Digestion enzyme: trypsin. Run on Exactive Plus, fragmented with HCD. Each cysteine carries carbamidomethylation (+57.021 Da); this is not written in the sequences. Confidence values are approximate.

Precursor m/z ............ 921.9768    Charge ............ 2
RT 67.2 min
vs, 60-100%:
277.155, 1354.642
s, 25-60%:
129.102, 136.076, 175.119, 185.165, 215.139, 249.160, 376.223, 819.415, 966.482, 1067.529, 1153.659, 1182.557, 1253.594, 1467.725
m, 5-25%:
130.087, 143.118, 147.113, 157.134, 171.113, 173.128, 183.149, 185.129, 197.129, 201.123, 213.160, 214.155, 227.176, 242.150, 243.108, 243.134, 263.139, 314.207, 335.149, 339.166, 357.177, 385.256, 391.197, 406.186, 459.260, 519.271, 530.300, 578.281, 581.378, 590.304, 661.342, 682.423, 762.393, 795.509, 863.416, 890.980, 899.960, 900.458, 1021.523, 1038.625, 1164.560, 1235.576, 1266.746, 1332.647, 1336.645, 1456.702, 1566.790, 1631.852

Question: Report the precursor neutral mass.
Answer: 1841.939 Da, calculated as (m/z − 1.00728) × 2.

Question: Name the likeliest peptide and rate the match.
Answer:
- LYVLTADTFGTAALACR, high

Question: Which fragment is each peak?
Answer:
imm(Y)	136.076
int(AL-CO)	157.134
y(1)	175.119
int(AL)	185.129
int(VL-CO)	185.165
int(LT-H2O)	197.129
int(VL)	213.160
int(LT)	215.139
a(2)	249.160
int(YV)	263.139
b(2)	277.155
int(VLT)	314.207
y(2)	335.149
b(3)	376.223
y(3)	406.186
y(4)	519.271
y(5)	590.304
y(6)	661.342
y(7)	762.393
y(8)	819.415
y(9)	966.482
y(10)	1067.529
y(11)	1182.557
y(12)-H2O	1235.576
y(12)	1253.594
y(13)	1354.642
y(14)	1467.725
y(15)	1566.790

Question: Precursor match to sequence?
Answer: Since the calculated m/z is 921.9746, the error works out to +2.4 ppm.